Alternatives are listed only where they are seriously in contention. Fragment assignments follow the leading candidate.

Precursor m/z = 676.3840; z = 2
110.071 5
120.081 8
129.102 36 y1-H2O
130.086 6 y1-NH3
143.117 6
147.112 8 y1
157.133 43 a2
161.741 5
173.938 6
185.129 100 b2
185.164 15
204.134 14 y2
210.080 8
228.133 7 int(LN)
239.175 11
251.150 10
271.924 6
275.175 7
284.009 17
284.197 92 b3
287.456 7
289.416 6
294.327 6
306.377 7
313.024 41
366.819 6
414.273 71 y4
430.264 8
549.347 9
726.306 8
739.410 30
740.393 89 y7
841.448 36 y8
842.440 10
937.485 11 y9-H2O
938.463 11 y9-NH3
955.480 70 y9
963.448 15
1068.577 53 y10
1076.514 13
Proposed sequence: ALVLNTPNN(+0.98)PLGK - 0.60; alternatively ALVLNTPN(+0.98)NPLGK - 0.35
The doubt is over which residue is modified.
Taxon: Homo sapiens
Neutral mass: 1350.753 Da

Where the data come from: Origin (species): Homo sapiens. Digestion enzyme: trypsin. The method of fragmentation was HCD.